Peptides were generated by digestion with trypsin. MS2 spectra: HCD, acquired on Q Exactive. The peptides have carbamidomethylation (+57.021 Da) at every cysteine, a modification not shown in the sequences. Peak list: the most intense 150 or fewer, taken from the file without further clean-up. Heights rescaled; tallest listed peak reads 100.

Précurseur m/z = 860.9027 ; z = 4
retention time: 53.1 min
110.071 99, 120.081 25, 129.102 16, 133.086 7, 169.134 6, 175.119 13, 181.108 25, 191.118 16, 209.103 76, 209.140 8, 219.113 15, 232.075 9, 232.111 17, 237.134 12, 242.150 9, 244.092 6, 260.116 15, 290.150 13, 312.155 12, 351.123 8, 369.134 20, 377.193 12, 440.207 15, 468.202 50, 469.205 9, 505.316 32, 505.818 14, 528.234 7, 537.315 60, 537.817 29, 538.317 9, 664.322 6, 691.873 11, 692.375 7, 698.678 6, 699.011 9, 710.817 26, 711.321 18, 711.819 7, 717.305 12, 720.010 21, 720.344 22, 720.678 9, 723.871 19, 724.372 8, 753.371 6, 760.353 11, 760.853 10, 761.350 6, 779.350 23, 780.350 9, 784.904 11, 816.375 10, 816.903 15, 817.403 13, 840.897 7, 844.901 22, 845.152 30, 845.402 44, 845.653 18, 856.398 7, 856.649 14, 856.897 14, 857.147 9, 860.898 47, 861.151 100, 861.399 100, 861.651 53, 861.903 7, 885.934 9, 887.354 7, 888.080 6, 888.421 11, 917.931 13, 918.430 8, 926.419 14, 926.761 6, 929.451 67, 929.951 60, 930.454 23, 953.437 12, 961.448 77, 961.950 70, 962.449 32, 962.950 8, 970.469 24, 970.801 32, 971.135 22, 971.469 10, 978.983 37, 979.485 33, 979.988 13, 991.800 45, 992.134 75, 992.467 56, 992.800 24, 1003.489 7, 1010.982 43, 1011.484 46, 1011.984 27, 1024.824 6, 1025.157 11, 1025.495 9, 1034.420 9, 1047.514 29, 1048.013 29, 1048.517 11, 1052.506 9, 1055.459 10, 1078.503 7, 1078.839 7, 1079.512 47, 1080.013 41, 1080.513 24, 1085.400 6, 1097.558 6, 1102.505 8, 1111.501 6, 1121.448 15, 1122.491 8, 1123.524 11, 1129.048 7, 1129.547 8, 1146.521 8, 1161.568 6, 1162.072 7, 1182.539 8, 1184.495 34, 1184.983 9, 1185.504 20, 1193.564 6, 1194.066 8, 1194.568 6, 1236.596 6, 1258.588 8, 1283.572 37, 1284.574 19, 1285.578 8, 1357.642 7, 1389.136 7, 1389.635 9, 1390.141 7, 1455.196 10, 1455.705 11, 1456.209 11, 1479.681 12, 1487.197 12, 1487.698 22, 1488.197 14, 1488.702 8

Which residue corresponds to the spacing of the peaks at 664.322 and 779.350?
Gap of 115.028 observed, consistent with residue mass 115.027 for aspartate (D).

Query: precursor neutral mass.
3439.582 Da, which is the difference m/z − 1.00728 multiplied by 4.

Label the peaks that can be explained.
ion	m/z
y1 +R	175.119
y9²⁺	537.315
y12²⁺ +EED	723.871
y14²⁺ +AD	816.903
y16²⁺ +SN(+0.98)	917.931
y17²⁺ +S	961.448
y18²⁺ +V	1010.982
y19²⁺ +H	1079.512
y19³⁺	720.010
y20²⁺ +V	1129.048
y21²⁺ +E	1193.564
y23³⁺ +FE	888.080
y24²⁺ +D	1389.136
y26²⁺ +PV	1487.197
y26³⁺	991.800
y27³⁺ +V	1024.824
b2 +HA	209.103
b3 +C	369.134
b4 +V	468.202
b6 +PV	664.322
b7 +D	779.350
b8 +F	926.419
b9 +E	1055.459
b9²⁺	528.234
b10 +E	1184.495
b11 +V	1283.572
b12²⁺ +H	710.817
b13²⁺ +V	760.353
y9-CH4SO²⁺	505.316
y12-CH4SO²⁺	691.873
y14-CH4SO²⁺	784.904
y16-CH4SO²⁺	885.934
y17-CH4SO²⁺	929.451
y18-CH4SO²⁺	978.983
y19-CH4SO²⁺	1047.514
y21-CH4SO²⁺	1161.568
y26-CH4SO²⁺	1455.196
b3-H2O	351.123
a2	181.108
a4	440.207
parent-CH4SO⁴⁺	844.901
parent-H2O⁴⁺	856.398
parent-NH3⁴⁺	856.649
parent⁴⁺	860.898
int. VH-CO	209.140
int. AC	232.075
int. VH	237.134
int. PVD	312.155
int. PVDFEE	717.305
imm(H)	110.071
imm(F)	120.081
b4 13C	469.205
y9-CH4SO²⁺ 13C	505.818
y9²⁺ 13C	537.817
y9²⁺ 13C2	538.317
y12-CH4SO²⁺ 13C	692.375
b12²⁺ 13C	711.321
b12²⁺ 13C2	711.819
y19³⁺ 13C	720.344
y19³⁺ 13C2	720.678
y12²⁺ 13C	724.372
b13²⁺ 13C	760.853
b13²⁺ 13C2	761.350
b7 13C	780.350
y14²⁺ 13C	817.403
parent-CH4SO⁴⁺ 13C	845.152
parent-CH4SO⁴⁺ 13C2	845.402
parent-CH4SO⁴⁺ 13C3	845.653
parent-NH3⁴⁺ 13C	856.897
parent-NH3⁴⁺ 13C2	857.147
parent⁴⁺ 13C	861.151
parent⁴⁺ 13C2	861.399
parent⁴⁺ 13C3	861.651
y23³⁺ 13C	888.421
y16²⁺ 13C	918.430
y17-CH4SO²⁺ 13C	929.951
y17-CH4SO²⁺ 13C2	930.454
y17²⁺ 13C	961.950
y17²⁺ 13C2	962.449
y17²⁺ 13C3	962.950
y18-CH4SO²⁺ 13C	979.485
y18-CH4SO²⁺ 13C2	979.988
y26³⁺ 13C	992.134
y26³⁺ 13C2	992.467
y26³⁺ 13C3	992.800
y18²⁺ 13C	1011.484
y18²⁺ 13C2	1011.984
y27³⁺ 13C	1025.157
y27³⁺ 13C2	1025.495
y19-CH4SO²⁺ 13C	1048.013
y19-CH4SO²⁺ 13C2	1048.517
y19²⁺ 13C	1080.013
y19²⁺ 13C2	1080.513
y20²⁺ 13C	1129.547
y21-CH4SO²⁺ 13C	1162.072
b10 13C	1185.504
y21²⁺ 13C	1194.066
y21²⁺ 13C2	1194.568
b11 13C	1284.574
b11 13C2	1285.578
y24²⁺ 13C	1389.635
y24²⁺ 13C2	1390.141
y26-CH4SO²⁺ 13C	1455.705
y26-CH4SO²⁺ 13C2	1456.209
y26²⁺ 13C	1487.698
y26²⁺ 13C2	1488.197
y26²⁺ 13C3	1488.702

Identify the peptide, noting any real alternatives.
HACVPVDFEEVHVSSN(+0.98)ADEEDIRNAIM(+15.99)AIR
Est. probability: 0.98
Could also be: nothing close